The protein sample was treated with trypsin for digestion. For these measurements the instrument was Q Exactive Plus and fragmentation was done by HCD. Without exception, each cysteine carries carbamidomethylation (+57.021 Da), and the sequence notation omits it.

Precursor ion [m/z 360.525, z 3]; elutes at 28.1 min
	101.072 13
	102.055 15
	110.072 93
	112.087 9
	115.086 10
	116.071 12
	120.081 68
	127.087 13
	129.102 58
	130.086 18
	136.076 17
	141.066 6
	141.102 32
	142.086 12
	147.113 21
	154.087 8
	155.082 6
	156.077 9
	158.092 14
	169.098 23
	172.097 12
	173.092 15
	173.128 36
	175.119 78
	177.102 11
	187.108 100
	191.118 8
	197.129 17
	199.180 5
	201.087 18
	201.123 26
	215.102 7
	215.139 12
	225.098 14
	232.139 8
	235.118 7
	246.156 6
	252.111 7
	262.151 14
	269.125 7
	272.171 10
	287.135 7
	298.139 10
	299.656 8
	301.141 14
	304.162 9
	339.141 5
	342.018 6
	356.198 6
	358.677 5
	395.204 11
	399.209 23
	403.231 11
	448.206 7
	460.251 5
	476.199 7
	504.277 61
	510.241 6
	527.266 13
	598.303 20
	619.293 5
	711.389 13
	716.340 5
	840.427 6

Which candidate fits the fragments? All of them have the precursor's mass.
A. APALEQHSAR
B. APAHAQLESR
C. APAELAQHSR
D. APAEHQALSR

Which one? C, APAELAQHSR.

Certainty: near certain, 99%
Identified fragments: 101.072 -> Q immonium, 102.055 -> E immonium, 110.072 -> H immonium, 112.087 -> R-NH3 immonium, 141.102 -> a2, 158.092 -> y1-NH3, 169.098 -> b2, 175.119 -> y1, 262.151 -> y2, 298.139 -> internal PAE, 299.656 -> y5^2+, 356.198 -> y6^2+, 399.209 -> y3, 510.241 -> y4-NH3, 527.266 -> y4, 598.303 -> y5, 711.389 -> y6, 840.427 -> y7